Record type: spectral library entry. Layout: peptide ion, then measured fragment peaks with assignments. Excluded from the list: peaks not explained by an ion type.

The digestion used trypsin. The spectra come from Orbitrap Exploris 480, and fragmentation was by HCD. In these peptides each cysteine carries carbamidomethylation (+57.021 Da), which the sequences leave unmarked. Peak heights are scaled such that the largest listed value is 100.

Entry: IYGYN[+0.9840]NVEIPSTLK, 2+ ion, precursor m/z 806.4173
129.102	36	y1-H2O
130.086	14	y1-NH3
136.075	74	Y immonium
147.113	30	y1
249.159	69	a2
277.154	27	b2
334.176	25	b3
545.329	100	y5
658.415	21	y6
787.455	55	y7
886.524	18	y8
1000.567	17	y9
1115.597	25	y10
1335.684	52	y12
Chance of being right: 98%

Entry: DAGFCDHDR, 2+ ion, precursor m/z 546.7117
110.071	9	H immonium
120.081	57	F immonium
133.043	10	C(cam) immonium
159.076	79	a2
175.119	36	y1
187.071	45	b2
244.092	44	b3
290.145	13	y2
351.634	24	y5++
425.168	32	y6++
427.204	39	y3
453.679	77	y7++
489.192	33	y8++
537.710	6	parent-H2O++
538.200	6	parent-NH3++
542.231	33	y4
685.237	8	y5-NH3
702.261	100	y5
849.324	24	y6
906.351	70	y7
Chance of being right: 99%